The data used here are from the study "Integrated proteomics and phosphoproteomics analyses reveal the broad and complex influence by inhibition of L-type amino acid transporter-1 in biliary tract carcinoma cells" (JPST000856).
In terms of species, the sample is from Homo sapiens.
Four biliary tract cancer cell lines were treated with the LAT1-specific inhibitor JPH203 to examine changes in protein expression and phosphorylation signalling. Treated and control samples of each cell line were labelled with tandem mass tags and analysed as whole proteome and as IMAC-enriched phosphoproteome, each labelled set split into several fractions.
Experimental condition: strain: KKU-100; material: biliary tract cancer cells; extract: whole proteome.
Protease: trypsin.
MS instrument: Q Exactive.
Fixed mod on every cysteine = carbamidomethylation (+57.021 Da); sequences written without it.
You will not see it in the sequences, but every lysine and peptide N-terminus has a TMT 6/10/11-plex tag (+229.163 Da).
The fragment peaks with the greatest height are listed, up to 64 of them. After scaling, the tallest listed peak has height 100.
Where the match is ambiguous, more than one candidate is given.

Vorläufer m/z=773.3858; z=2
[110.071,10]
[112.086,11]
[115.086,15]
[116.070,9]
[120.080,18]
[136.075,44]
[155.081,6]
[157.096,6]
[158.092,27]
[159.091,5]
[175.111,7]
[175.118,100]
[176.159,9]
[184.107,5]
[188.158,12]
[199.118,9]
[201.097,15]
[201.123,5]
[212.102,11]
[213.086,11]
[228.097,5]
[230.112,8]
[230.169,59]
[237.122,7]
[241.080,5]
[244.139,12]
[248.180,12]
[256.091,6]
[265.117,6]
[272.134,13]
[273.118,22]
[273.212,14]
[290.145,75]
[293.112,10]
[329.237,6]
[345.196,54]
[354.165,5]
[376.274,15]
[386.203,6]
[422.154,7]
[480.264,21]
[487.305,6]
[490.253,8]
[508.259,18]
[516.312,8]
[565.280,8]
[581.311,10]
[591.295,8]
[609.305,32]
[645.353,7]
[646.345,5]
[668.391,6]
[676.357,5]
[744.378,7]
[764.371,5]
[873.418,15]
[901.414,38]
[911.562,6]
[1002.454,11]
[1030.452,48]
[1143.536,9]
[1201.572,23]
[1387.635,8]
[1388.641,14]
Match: DYTYEELLN(deam)R, near certain
Modified residues: deamidation on N9
Elemental formula: C66[13C]4H105N14[15N]O24
Error: +0.6 ppm
Backbone bonds with an ion: 8 of 9
Order not fixed by the main ion series: Y4-E5
Fragment assignments:
[110.071,10] ?
[112.086,11] imm R-NH3
[115.086,15] ?
[116.070,9] ?
[120.080,18] ?
[136.075,44] imm Y
[155.081,6] ?
[157.096,6] ?
[158.092,27] y1-NH3+
[159.091,5] ?
[175.111,7] ?
[175.118,100] y1+
[176.159,9] ?
[184.107,5] ?
[188.158,12] ?
[199.118,9] ?
[201.097,15] ?
[201.123,5] ?
[212.102,11] ?
[213.086,11] ?
[228.097,5] ?
[230.112,8] ?
[230.169,59] whole tag
[237.122,7] int. YT-CO
[241.080,5] ?
[244.139,12] ?
[248.180,12] ?
[256.091,6] ?
[265.117,6] int. YT
[272.134,13] y2-H2O+
[273.118,22] y2-NH3+
[273.212,14] ?
[290.145,75] y2+
[293.112,10] int. YE
[329.237,6] ?
[345.196,54] b1+
[354.165,5] ?
[376.274,15] ?
[386.203,6] y3-NH3+
[422.154,7] int. YEE
[480.264,21] a2+
[487.305,6] ?
[490.253,8] b2-H2O+
[508.259,18] b2+
[516.312,8] y4+
[565.280,8] ?
[581.311,10] a3+
[591.295,8] b3-H2O+
[609.305,32] b3+
[645.353,7] y5+
[646.345,5] ?
[668.391,6] ?
[676.357,5] ?
[744.378,7] ?
[764.371,5] precursor-H2O++
[873.418,15] a5+
[901.414,38] b5+
[911.562,6] ?
[1002.454,11] a6+
[1030.452,48] b6+
[1143.536,9] b7+
[1201.572,23] y9+
[1387.635,8] ?
[1388.641,14] ?